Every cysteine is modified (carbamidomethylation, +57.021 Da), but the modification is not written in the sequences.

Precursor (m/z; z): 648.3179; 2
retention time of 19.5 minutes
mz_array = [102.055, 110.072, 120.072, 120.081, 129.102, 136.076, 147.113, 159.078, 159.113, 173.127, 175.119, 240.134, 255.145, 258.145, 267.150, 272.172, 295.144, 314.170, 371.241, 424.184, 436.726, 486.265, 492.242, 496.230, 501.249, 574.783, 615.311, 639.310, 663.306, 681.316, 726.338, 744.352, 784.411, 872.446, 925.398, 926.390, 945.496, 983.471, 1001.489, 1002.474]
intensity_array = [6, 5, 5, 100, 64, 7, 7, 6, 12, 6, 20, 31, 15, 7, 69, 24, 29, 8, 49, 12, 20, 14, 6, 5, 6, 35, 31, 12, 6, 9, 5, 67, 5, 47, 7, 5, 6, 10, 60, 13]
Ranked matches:
1. FFEKEEDVPR: 99%
Modified residues: none
Formula: C59H86N14O19
Calculated mass: 1294.6194 Da
Precursor mass error: +1.5 ppm
Source protein: Glucosamine-6-phosphate deaminase (nagB, B0MGE9)
Position in protein: 185-194
Taxon: Anaerostipes caccae
Measured neutral mass: 1294.621 Da
Peaks accounted for: 102.06 immonium E, 120.08 immonium F, 175.12 y1, 240.13 int. EK-18, 255.15 y2-17, 258.15 int. EK, 267.15 a2, 272.17 y2, 295.14 b2, 371.24 y3, 424.18 b3, 436.73 y7^2, 486.27 y4, 492.24 y8-18^2, 501.25 y8^2, 574.78 y9^2, 615.31 y5, 639.31 precursor-18^2, 663.31 b5-18, 681.32 b5, 726.34 y6-18, 744.35 y6, 872.45 y7, 925.40 b7, 983.47 y8-18, 1001.49 y8

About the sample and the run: The study covers Anaerostipes caccae and Pseudoramibacter alactolyticus. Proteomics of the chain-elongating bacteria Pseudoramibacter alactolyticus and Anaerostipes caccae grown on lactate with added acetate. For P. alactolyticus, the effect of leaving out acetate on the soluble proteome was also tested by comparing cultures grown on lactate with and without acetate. Sample details: material: cells; time: mid-exponential phase. Proteins were digested with trypsin. Spectra were recorded on Q Exactive using HCD fragmentation.